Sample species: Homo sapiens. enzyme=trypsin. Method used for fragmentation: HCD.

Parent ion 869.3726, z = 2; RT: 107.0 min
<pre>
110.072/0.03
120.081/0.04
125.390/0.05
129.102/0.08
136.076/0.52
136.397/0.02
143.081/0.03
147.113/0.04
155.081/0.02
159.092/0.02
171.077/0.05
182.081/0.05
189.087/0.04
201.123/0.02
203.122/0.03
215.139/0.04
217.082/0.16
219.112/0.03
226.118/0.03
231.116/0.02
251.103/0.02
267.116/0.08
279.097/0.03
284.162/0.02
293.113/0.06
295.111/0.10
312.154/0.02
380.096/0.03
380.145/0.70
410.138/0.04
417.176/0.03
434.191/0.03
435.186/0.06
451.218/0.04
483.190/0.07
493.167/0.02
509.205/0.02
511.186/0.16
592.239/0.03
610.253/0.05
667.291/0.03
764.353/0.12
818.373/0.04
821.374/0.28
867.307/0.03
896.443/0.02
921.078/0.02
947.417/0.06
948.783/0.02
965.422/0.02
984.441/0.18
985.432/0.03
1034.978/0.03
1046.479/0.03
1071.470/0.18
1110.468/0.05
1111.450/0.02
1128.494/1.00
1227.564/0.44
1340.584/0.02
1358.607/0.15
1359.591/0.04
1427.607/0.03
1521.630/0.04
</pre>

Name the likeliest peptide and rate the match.
TDYMVGSYGPRAEEY 99%

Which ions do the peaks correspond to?
1128.494 y10
380.145 b3
136.076 immonium Y
821.374 y7
984.441 y8
1071.470 y9
217.082 b2
511.186 b4
1358.607 y12
764.353 y6
295.111 int YM
267.116 int YM-CO
483.190 a4
293.113 y2-H2O
182.081 y1
610.253 b5
189.087 a2
410.138 int DYM
203.122 int MV-CO
592.239 b5-H2O
279.097 int DY
251.103 int SY
509.205 int DYMV
155.081 int GP
1340.584 y12-H2O
231.116 int MV